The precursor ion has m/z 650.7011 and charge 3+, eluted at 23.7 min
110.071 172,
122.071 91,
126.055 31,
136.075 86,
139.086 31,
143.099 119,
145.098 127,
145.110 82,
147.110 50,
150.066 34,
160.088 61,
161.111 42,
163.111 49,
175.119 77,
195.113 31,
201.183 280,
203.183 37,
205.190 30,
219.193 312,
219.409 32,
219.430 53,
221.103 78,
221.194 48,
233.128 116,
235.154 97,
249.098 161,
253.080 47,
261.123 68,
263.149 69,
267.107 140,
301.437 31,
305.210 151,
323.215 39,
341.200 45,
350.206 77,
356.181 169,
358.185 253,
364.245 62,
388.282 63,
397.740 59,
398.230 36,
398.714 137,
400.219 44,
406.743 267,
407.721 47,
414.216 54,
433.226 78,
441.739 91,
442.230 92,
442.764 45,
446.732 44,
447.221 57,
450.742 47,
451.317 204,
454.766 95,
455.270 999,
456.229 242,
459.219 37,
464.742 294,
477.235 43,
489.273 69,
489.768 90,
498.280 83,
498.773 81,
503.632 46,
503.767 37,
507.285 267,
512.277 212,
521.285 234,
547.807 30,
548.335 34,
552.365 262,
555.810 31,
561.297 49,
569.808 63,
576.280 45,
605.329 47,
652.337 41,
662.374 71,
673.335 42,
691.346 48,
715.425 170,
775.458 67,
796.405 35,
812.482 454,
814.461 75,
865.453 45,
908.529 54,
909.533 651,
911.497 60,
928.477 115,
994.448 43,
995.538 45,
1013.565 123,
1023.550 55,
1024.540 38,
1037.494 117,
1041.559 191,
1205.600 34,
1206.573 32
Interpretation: EHK[+304.2054]DNLPPYTK[+304.2054]
Confidence: almost certain
Mods: an iTRAQ 8-plex tag on K3 and an iTRAQ 8-plex tag on K11
Precursor error: -0.9 ppm
Share of listed intensity explained: 57%
Bond coverage: 9 of 10
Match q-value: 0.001
Precursor neutral mass: 1949.081 Da
Order not fixed by the main ion series: E1-H2
Identified fragments: {"110.071": "immonium H", "136.075": "immonium Y", "195.113": "internal-PP", "233.128": "internal-PY-CO", "249.098": "b2-H2O", "261.123": "internal-PY", "267.107": "b2", "305.210": "whole tag", "341.200": "b3-H2O 2+", "350.206": "b3 2+", "397.740": "y4-H2O 2+", "398.230": "y4-NH3 2+", "398.714": "b4-H2O 2+", "406.743": "y4 2+", "407.721": "b4 2+", "451.317": "y1", "455.270": "y5 2+", "456.229": "b5-NH3 2+", "459.219": "internal-PPYT", "464.742": "b5 2+", "512.277": "b6-H2O 2+", "521.285": "b6 2+", "548.335": "internal-K[+304.2054]D", "552.365": "y2", "561.297": "b7-NH3 2+", "569.808": "b7 2+", "662.374": "internal-K[+304.2054]DN", "691.346": "b9-NH3 2+", "715.425": "y3", "775.458": "internal-K[+304.2054]DNL", "812.482": "y4", "909.533": "y5", "928.477": "b5", "1013.565": "a6", "1023.550": "b6-H2O", "1024.540": "b6-NH3", "1041.559": "b6"}

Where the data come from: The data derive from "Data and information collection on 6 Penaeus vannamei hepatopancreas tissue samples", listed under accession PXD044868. The biological material was derived from Penaeus vannamei. Conditions of this sample: material: hepatopancreas; treatment: white spot syndrome virus infection; time: 12 h post infection. Proteolytic enzyme: trypsin. The mass spectrometer was Q Exactive HF.